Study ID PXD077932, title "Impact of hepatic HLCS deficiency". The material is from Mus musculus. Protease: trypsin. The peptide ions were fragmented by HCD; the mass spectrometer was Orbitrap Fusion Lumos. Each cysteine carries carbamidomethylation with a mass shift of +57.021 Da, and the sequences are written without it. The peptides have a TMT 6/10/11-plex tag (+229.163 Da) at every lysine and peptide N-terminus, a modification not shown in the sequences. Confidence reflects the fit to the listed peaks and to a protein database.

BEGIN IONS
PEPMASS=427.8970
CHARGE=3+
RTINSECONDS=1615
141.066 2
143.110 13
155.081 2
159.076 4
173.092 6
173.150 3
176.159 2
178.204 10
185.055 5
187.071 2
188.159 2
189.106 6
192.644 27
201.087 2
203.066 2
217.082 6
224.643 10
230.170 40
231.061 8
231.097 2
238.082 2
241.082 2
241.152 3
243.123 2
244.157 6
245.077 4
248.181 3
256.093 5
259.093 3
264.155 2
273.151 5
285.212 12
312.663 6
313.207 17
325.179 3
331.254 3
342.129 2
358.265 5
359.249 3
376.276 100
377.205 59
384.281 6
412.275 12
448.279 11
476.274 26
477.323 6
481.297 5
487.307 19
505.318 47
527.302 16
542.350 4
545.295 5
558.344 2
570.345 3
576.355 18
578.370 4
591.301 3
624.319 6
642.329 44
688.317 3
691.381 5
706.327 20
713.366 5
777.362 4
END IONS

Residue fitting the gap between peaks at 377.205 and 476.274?
Between the peaks lies a gap of 99.069, matching valine (V), for which the residue mass is 99.068.

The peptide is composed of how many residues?
A total of 7 residues.

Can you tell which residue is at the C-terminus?
K, lysine.

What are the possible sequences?
M[Oxidation]VN[Deamidated]DAEK (99%)

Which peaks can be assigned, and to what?
376.276 is y1 +K | 505.318 is y2 +E | 576.355 is y3 +A | 691.381 is y4 +D | 377.205 is b1 +M[Oxidation] | 476.274 is b2 +V | 591.301 is b3 +N[Deamidated] | 706.327 is b4 +D | 777.362 is b5 +A | 358.265 is y1-18 | 359.249 is y1-17 | 487.307 is y2-18 | 244.157 is y2-18^2+ | 558.344 is y3-18 | 412.275 is b2-64 | 527.302 is b3-64 | 642.329 is b4-64 | 688.317 is b4-18 | 713.366 is b5-64 | 448.279 is a2 | 159.076 is internal DA-28 | 173.092 is internal AE-28 | 187.071 is internal DA | 201.087 is internal AE | 203.066 is internal N[Deamidated]D-28 | 231.061 is internal N[Deamidated]D | 230.170 is whole tag

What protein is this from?
Endoplasmic reticulum chaperone BiP (Hspa5, P20029), residues 542 to 548.

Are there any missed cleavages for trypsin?
It has none.